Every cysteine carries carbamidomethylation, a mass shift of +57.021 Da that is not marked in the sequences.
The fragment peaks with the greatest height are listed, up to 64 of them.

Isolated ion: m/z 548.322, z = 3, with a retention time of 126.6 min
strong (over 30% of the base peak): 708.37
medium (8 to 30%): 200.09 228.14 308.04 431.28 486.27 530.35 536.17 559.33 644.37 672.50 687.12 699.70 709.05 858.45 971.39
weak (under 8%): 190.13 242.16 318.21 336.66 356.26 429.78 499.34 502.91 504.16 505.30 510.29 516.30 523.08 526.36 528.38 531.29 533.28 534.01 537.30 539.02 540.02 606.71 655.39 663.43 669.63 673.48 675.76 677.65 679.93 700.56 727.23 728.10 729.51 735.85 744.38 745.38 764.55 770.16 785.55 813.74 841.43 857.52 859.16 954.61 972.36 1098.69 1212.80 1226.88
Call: NLGAPYELLLQIK[Carbamyl]K
ID confidence: 90%
Modifications: carbamylation on K13 | Organism: Bacillus subtilis | Neutral mass: 1641.944 Da
Matched peaks: 200.09 (a2+), 228.14 (b2+), 318.21 (y2+), 356.26 (b4+), 431.28 (y3+), 486.27 (b9++), 559.33 (y4+), 644.37 (y10++), 655.39 (y5-NH3+), 663.43 (b12++), 672.50 (y5+), 673.48 (y5+ isotope), 679.93 (y11++), 699.70 (y12-H2O++), 708.37 (y12++), 745.38 (b7+), 785.55 (y6+), 841.43 (b8-NH3+), 858.45 (b8+), 971.39 (b9+), 972.36 (b9+ isotope), 1212.80 (b11+)

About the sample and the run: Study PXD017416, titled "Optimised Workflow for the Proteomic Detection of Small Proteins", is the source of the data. The sample derives from Bacillus subtilis subsp. subtilis str. 168. Conditions of this sample: strain: 168 trp+; material: cells; extract: Lys-C digest; method: LTQ Orbitrap Elite, CID. The fragments were produced by CID. Fragments were measured at unit resolution, so match them within 0.5 m/z.